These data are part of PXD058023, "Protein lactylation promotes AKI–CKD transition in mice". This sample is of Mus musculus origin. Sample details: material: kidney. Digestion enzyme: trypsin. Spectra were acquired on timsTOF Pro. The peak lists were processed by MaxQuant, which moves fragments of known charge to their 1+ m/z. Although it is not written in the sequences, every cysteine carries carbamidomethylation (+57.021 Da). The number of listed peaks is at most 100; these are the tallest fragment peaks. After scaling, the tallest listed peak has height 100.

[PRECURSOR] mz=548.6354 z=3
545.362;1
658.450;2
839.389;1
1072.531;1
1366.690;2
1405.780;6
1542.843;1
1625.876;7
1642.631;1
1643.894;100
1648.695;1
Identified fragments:
- 545.362: y5
- 658.450: y6
- 839.389: b7
- 1366.690: b12-H2O
- 1405.780: y12
- 1542.843: y13
- 1643.894: parent
Match: THFTHSQFIVVSLK
Est. probability: 0.90
PTMs: none; Precursor error: +0.8 ppm; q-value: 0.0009; Protein: Structural maintenance of chromosomes protein 2 (Smc2, Q8CG48); Observed mass: 1642.884 Da; Stretches of unproven order: F3-Q7, V10-K14